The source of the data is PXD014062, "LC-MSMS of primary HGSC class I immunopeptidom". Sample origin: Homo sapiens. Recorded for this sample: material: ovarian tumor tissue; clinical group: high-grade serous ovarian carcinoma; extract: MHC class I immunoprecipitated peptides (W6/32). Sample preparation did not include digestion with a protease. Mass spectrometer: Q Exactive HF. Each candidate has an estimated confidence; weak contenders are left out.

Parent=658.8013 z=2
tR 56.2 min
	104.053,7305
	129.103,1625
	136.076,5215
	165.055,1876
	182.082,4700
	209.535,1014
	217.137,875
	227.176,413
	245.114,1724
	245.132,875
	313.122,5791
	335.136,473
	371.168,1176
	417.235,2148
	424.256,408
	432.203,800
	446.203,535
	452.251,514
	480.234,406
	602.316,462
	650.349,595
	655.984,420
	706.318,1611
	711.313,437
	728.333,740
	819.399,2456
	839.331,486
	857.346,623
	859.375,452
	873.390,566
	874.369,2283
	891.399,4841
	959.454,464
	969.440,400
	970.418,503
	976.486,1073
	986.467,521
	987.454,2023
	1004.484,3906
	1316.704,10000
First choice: GQKENGNYIMY
Confidence: 0.98
Chemical formula: C57H85N15O19S
Precursor error: +1.0 ppm
Bond coverage: 4 of 10
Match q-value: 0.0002
Measured neutral mass: 1315.588 Da
Annotated peaks: immonium M = 104.05; immonium Y = 136.08; y1 = 182.08; int. IM-CO = 217.14; int. IM = 245.13; y2 = 313.12; int. GNY = 335.14; b8++ = 446.20; b7-NH3 = 711.31; b7 = 728.33; y7-NH3 = 857.35; b8-H2O = 873.39; b8 = 891.40; a9 = 976.49; b9-H2O = 986.47; b9-NH3 = 987.45; b9 = 1004.48